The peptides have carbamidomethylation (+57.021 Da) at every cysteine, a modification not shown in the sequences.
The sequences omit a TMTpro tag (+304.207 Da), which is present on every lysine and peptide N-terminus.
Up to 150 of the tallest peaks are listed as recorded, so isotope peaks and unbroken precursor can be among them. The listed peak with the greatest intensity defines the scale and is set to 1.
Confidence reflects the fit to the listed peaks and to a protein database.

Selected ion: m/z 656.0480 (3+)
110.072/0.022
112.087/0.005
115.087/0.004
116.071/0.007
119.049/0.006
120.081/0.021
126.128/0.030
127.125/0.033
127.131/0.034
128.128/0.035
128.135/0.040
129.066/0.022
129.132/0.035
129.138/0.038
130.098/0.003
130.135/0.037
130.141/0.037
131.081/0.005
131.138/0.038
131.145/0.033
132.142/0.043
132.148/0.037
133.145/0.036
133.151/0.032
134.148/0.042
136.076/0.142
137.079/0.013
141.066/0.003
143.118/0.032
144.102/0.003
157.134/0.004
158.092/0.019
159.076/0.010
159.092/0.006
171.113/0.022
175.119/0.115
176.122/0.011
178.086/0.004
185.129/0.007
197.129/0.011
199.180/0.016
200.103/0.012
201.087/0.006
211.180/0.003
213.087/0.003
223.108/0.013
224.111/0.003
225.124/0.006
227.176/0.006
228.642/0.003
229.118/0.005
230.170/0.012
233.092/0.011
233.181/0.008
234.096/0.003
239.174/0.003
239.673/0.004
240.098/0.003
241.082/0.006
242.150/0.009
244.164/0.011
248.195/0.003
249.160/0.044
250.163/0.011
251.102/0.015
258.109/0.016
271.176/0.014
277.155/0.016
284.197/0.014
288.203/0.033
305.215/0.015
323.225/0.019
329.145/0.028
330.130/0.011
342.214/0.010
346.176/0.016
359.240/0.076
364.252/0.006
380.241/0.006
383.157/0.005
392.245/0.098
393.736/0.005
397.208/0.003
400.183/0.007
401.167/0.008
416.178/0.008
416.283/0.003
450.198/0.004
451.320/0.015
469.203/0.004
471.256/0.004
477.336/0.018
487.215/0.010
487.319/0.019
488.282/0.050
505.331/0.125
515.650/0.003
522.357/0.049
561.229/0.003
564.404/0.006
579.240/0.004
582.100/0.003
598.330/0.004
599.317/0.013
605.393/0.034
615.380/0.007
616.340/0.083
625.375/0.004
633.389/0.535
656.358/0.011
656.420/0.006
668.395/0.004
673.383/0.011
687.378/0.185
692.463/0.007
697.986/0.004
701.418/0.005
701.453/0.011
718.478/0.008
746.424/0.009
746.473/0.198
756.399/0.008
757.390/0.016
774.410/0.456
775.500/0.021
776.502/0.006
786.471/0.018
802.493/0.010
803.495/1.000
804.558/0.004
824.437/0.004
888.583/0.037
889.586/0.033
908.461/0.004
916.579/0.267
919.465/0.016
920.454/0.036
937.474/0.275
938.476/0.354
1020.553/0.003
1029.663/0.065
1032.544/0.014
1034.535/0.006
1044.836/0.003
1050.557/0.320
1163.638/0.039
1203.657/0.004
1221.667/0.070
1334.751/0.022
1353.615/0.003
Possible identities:
1) SLQLGILYSAQEALR	99%
Calculated mass: 1965.1220 Da
Mass error: +0.1 ppm
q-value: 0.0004
Taxon: Python bivittatus
Measured neutral mass: 1965.122 Da
Identified fragments:
ion	m/z
immonium R-NH3	112.087
tag reporter	126.128
tag reporter	127.125
tag reporter	127.131
tag reporter	128.128
tag reporter	128.135
tag reporter	129.132
tag reporter	129.138
tag reporter	130.135
tag reporter	130.141
internal SA-CO	131.081
tag reporter	131.138
tag reporter	131.145
tag reporter	132.142
tag reporter	132.148
tag reporter	133.145
tag reporter	133.151
tag reporter	134.148
immonium Y	136.076
immonium Y M+1	137.079
internal SA-H2O	141.066
internal LG-CO	143.118
internal AL-CO	157.134
y_1-NH3	158.092
internal SA	159.076
internal LG	171.113
y_1	175.119
y_1 M+1	176.122
internal AL	185.129
internal IL-CO	199.180
internal AQ	200.103
internal EA	201.087
internal YS-CO	223.108
internal YS-CO M+1	224.111
internal IL	227.176
internal YS-H2O	233.092
internal YS-H2O M+1	234.096
internal QE-H2O	240.098
internal LQ	242.150
internal LY-CO	249.160
internal LY-CO M+1	250.163
internal YS	251.102
internal QE	258.109
y_2-NH3	271.176
internal LY	277.155
internal LGI	284.197
y_2	288.203
tag ion	305.215
internal AQE	329.145
y_3-NH3	342.214
y_3	359.240
a_1	364.252
b_1	392.245
internal AQEA	400.183
internal SAQE	416.178
internal YSAQ	450.198
y_4-NH3	471.256
a_2	477.336
b_2-H2O	487.319
y_4	488.282
b_2	505.331
y_5-H2O	598.330
y_5-NH3	599.317
a_3	605.393
b_3-H2O	615.380
y_5	616.340
b_3	633.389
y_6	687.378
a_4	718.478
b_4	746.473
y_7-H2O	756.399
y_7-NH3	757.390
y_7	774.410
a_5	775.500
a_5 M+1	776.502
b_5-NH3	786.471
b_5	803.495
a_6	888.583
a_6 M+1	889.586
b_6	916.579
y_8-H2O	919.465
y_8-NH3	920.454
y_8	937.474
b_7	1029.663
y_9-H2O	1032.544
y_9	1050.557
y_10	1163.638

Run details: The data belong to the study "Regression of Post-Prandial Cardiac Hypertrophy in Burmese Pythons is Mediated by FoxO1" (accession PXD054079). Source species: Python bivittatus. Sample details: material: heart ventricle tissue; mixed: pooled feeding timepoints (TMT multiplex). For digestion, trypsin was used. Acquired on Q Exactive HF-X. The software merged each recognised isotope cluster into one peak at charge 1.